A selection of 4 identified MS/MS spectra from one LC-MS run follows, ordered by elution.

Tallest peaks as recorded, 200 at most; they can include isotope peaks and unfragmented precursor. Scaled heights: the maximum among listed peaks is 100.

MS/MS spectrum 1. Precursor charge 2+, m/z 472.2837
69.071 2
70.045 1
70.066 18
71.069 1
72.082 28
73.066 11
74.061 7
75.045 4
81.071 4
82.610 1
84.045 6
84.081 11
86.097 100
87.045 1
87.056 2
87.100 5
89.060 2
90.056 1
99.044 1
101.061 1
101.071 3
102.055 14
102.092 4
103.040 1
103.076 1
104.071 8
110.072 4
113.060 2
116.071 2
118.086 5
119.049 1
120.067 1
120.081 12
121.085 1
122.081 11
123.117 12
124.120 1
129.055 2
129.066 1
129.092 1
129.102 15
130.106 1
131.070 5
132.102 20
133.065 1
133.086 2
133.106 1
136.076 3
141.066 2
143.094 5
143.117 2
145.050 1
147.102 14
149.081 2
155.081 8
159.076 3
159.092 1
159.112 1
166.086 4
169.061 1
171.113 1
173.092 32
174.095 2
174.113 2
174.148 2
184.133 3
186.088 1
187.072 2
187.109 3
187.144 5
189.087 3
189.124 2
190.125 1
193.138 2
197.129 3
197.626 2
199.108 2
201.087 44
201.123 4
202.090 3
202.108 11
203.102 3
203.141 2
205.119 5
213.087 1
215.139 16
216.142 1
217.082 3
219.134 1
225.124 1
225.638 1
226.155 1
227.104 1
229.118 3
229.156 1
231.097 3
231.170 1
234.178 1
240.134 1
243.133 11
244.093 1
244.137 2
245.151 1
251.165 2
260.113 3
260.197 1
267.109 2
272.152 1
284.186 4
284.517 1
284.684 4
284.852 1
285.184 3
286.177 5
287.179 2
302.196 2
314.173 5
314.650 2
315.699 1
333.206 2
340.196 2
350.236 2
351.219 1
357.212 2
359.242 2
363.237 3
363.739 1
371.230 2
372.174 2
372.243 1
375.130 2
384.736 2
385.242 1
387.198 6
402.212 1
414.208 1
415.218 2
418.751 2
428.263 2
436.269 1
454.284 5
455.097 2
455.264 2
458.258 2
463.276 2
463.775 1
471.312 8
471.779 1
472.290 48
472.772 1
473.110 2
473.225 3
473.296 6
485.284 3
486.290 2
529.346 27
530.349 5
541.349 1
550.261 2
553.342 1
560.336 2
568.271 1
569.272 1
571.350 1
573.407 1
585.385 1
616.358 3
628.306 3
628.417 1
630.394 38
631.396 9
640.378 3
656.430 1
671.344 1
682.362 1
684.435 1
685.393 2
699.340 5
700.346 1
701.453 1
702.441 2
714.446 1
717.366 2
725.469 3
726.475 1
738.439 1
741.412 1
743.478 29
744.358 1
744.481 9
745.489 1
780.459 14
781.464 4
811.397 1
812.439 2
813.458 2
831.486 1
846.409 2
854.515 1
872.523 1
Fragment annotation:
m/z 74.06: Imm-T
m/z 84.05: Imm-E-H2O
m/z 86.10: Imm-L/I
m/z 87.10: Imm-L/I M+1
m/z 90.06: y1
m/z 102.06: Imm-E
m/z 141.07: internal TG-H2O
m/z 143.12: internal GL-CO
m/z 159.08: internal TG
m/z 171.11: internal GL
m/z 173.09: a2
m/z 174.10: a2 M+1
m/z 187.14: internal LT-CO
m/z 197.13: internal LT-H2O
m/z 201.09: b2
m/z 202.09: b2 M+1
m/z 203.14: y2
m/z 215.14: internal LT
m/z 216.14: internal LT M+1
m/z 225.12: internal EL-H2O
m/z 243.13: internal EL
m/z 244.14: internal EL M+1
m/z 286.18: a3
m/z 287.18: a3 M+1
m/z 314.17: b3
m/z 315.70: y6^2
m/z 359.24: y3
m/z 363.24: y7-H2O^2
m/z 363.74: y7-H2O^2 M+1
m/z 372.24: y7^2
m/z 385.24: internal LTGL
m/z 415.22: b4
m/z 418.75: b8-H2O^2
m/z 428.26: internal TGLR
m/z 463.28: p-H2O^2
m/z 463.78: p-H2O^2 M+1
m/z 529.35: y5
m/z 530.35: y5 M+1
m/z 630.39: y6
m/z 631.40: y6 M+1
m/z 725.47: y7-H2O
m/z 726.48: y7-H2O M+1
m/z 743.48: y7
m/z 744.48: y7 M+1
m/z 745.49: y7 M+2
m/z 854.52: b8
m/z 872.52: y8
Putative peptide: AELTGLRLA, 0.98
Chemical formula: C41H74N12O13

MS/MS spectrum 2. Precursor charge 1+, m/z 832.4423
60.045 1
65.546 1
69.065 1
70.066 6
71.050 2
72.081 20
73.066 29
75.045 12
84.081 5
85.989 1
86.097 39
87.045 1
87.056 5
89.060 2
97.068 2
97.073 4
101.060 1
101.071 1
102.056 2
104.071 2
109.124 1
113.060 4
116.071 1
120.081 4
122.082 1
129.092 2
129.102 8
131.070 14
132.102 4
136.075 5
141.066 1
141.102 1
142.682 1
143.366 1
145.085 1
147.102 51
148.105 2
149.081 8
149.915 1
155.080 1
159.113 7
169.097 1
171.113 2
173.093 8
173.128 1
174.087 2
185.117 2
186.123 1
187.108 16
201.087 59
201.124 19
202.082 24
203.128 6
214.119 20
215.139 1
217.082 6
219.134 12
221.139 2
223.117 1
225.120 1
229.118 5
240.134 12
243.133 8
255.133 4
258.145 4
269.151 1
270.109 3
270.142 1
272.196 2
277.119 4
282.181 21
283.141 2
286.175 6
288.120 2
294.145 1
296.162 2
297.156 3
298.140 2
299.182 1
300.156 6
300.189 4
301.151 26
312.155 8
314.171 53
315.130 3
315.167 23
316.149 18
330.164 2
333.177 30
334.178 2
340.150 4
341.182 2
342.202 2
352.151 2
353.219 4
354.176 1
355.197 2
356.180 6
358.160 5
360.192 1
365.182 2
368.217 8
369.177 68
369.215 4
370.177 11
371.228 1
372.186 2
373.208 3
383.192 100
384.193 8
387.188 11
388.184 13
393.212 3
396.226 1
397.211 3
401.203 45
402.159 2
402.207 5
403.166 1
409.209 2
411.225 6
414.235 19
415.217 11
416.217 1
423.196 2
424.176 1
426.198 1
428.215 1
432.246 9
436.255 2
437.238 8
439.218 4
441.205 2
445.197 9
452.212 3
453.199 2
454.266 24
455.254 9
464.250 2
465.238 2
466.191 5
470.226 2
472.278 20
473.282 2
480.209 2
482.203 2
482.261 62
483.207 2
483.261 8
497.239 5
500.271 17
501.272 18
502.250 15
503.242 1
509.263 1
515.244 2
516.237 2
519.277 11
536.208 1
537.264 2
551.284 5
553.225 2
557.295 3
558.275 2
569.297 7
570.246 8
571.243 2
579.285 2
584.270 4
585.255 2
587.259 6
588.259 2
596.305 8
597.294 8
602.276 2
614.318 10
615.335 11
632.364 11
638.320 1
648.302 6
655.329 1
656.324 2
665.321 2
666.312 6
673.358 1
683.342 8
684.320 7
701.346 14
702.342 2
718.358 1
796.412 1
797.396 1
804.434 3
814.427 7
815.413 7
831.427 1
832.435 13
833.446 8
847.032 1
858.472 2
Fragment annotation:
m/z 60.05: Imm-S
m/z 72.08: Imm-V
m/z 86.10: Imm-L/I
m/z 87.06: Imm-N
m/z 102.06: Imm-E
m/z 132.10: y1
m/z 159.11: internal SV-CO
m/z 169.10: internal SV-H2O
m/z 173.09: internal EA-CO
m/z 174.09: internal NS-CO
m/z 186.12: internal VN-CO
m/z 187.11: internal SV
m/z 201.09: internal EA
m/z 201.12: y2-H2O
m/z 202.08: internal NS
m/z 214.12: internal VN
m/z 215.14: a2
m/z 219.13: y2
m/z 240.13: internal ASV-H2O
m/z 243.13: b2
m/z 258.15: internal ASV
m/z 270.11: internal EAS-H2O
m/z 283.14: internal SVN-H2O
m/z 286.18: a3
m/z 288.12: internal EAS
m/z 301.15: internal SVN
m/z 314.17: b3
m/z 315.17: y3-H2O
m/z 333.18: y3
m/z 334.18: y3 M+1
m/z 372.19: internal ASVN
m/z 373.21: a4
m/z 383.19: b4-H2O
m/z 384.19: b4-H2O M+1
m/z 387.19: internal EASV
m/z 388.18: internal SVNS
m/z 401.20: b4
m/z 402.21: b4 M+1
m/z 414.24: y4-H2O
m/z 415.22: y4-NH3
m/z 416.22: y4-NH3 M+1
m/z 432.25: y4
m/z 472.28: a5
m/z 473.28: a5 M+1
m/z 482.26: b5-H2O
m/z 483.26: b5-H2O M+1
m/z 500.27: b5
m/z 501.27: y5-H2O
m/z 502.25: y5-NH3
m/z 519.28: y5
m/z 596.31: b6-H2O
m/z 614.32: b6
m/z 683.34: b7-H2O
m/z 684.32: b7-NH3
m/z 701.35: b7
m/z 814.43: p-H2O
m/z 815.41: p-NH3
m/z 832.44: p
Putative peptide: LEASVNSL, 0.99
Chemical formula: C35H61N9O14

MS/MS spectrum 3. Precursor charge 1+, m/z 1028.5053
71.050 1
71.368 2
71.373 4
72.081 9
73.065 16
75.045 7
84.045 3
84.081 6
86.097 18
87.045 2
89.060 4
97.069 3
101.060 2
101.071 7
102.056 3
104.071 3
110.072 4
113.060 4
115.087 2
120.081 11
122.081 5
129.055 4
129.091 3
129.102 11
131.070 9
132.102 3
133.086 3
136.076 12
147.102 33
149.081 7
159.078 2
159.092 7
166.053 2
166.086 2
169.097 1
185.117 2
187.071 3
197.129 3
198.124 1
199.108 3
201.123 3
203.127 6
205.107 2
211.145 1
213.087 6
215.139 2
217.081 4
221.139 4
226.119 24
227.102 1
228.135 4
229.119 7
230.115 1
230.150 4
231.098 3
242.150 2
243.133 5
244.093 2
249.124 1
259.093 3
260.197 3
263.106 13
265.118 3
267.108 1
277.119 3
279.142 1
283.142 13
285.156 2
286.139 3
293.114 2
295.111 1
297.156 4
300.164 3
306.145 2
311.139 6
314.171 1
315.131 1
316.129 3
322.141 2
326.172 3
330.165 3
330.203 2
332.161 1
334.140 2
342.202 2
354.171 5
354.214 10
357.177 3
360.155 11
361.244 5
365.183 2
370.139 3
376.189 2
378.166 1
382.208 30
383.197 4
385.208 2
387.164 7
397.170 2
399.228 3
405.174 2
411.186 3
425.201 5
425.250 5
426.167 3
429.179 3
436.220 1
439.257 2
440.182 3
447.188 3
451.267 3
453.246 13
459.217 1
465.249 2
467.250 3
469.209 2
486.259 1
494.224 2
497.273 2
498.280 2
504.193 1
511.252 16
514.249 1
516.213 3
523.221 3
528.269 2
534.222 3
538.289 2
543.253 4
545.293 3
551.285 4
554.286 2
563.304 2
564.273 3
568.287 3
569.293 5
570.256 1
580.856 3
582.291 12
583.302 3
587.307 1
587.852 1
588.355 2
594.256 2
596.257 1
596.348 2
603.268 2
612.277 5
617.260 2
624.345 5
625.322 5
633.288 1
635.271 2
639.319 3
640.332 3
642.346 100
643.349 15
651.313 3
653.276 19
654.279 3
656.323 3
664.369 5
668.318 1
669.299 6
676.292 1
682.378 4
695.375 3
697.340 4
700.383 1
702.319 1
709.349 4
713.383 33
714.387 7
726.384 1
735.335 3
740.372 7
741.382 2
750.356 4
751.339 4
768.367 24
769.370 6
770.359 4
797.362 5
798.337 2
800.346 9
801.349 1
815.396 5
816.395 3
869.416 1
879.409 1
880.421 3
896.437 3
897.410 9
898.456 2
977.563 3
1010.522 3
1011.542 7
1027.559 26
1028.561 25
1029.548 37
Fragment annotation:
m/z 72.08: Imm-V
m/z 84.05: Imm-E-H2O
m/z 86.10: Imm-L/I
m/z 101.07: Imm-Q
m/z 102.06: Imm-E
m/z 132.10: y1
m/z 159.09: Imm-W
m/z 243.13: y2-H2O
m/z 283.14: internal PQG
m/z 285.16: internal QGV
m/z 286.14: internal GVE
m/z 297.16: internal APQ
m/z 316.13: b2
m/z 342.20: y3-H2O
m/z 382.21: internal PQGV
m/z 387.16: b3
m/z 399.23: y4-H2O
m/z 511.25: internal PQGVE
m/z 528.27: y5-NH3
m/z 545.29: y5
m/z 612.28: b5
m/z 625.32: y6-NH3
m/z 642.35: y6
m/z 643.35: y6 M+1
m/z 669.30: b6
m/z 695.38: y7-H2O
m/z 713.38: y7
m/z 714.39: y7 M+1
m/z 740.37: a7
m/z 741.38: a7 M+1
m/z 750.36: b7-H2O
m/z 751.34: b7-NH3
m/z 768.37: b7
m/z 769.37: b7 M+1
m/z 869.42: a8
m/z 897.41: b8
Putative peptide: WEAPQGVEL, 0.99
Chemical formula: C47H69N11O15

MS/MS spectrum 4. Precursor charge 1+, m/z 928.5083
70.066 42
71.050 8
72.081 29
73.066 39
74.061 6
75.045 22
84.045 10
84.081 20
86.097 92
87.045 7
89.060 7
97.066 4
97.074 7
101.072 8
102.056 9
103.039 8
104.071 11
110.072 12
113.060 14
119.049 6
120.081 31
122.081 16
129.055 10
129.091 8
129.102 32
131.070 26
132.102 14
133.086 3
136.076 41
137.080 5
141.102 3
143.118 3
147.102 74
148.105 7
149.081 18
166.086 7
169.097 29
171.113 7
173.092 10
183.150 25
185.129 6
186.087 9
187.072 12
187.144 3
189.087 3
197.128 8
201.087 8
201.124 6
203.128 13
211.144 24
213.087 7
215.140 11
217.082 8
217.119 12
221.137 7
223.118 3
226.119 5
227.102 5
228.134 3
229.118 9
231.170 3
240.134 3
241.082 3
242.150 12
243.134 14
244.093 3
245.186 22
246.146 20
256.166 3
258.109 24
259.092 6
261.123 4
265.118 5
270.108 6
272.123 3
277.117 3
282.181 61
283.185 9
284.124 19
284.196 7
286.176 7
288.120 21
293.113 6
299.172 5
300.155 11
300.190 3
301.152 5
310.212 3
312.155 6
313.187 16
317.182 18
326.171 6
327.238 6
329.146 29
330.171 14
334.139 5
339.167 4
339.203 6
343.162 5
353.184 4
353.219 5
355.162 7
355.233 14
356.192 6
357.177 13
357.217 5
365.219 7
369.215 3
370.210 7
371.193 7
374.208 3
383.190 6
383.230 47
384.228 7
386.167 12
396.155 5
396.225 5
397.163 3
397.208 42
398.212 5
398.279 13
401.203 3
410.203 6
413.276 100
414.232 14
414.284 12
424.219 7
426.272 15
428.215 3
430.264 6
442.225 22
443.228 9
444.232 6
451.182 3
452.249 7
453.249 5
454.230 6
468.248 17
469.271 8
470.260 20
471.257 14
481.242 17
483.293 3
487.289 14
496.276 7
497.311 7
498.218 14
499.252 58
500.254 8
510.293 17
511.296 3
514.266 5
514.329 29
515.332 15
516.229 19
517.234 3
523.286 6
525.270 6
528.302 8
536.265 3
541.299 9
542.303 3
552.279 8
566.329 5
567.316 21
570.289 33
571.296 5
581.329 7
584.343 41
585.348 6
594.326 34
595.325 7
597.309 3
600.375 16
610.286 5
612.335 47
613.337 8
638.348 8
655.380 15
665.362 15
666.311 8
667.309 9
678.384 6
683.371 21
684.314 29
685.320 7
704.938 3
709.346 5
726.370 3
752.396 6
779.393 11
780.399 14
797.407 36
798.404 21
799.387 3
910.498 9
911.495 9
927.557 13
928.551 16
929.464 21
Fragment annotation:
m/z 84.05: Imm-E-H2O
m/z 86.10: Imm-L/I
m/z 102.06: Imm-E
m/z 132.10: y1
m/z 187.07: b2
m/z 228.13: y2-H2O
m/z 242.15: internal ALG
m/z 246.15: y2
m/z 256.17: internal AAL
m/z 258.11: b3
m/z 272.12: internal EAA
m/z 284.20: internal LGI
m/z 299.17: y3-H2O
m/z 301.15: a4
m/z 313.19: internal AALG
m/z 317.18: y3
m/z 329.15: b4
m/z 355.23: internal ALGI
m/z 356.19: internal GIAN
m/z 424.22: b5-H2O
m/z 430.26: y4
m/z 442.23: b5
m/z 443.23: b5 M+1
m/z 470.26: y5-NH3
m/z 471.26: a6
m/z 481.24: b6-H2O
m/z 487.29: y5
m/z 499.25: b6
m/z 500.25: b6 M+1
m/z 584.34: a7
m/z 585.35: a7 M+1
m/z 594.33: b7-H2O
m/z 595.33: b7-H2O M+1
m/z 600.38: y6
m/z 612.34: b7
m/z 613.34: b7 M+1
m/z 655.38: a8
m/z 665.36: b8-H2O
m/z 683.37: b8
m/z 910.50: p-H2O
m/z 911.50: p-H2O M+1
Putative peptide: GEAALGIANL, 0.99
Chemical formula: C40H69N11O14

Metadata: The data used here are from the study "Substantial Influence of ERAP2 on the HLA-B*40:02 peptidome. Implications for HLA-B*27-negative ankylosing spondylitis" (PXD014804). The sample analysed here came from Homo sapiens. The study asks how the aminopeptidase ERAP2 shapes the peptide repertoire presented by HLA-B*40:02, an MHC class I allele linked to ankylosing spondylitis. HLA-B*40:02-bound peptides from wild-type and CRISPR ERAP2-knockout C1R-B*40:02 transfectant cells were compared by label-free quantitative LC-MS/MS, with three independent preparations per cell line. Conditions of this sample: strain: HMy2.C1R transfected with HLA-B*40:02; material: B lymphoblastoid cells; extract: HLA class I-bound peptides (W6/32 immunoaffinity, acid elution). Digestion: none; peptides measured without protease treatment. These are HCD spectra acquired on Q Exactive.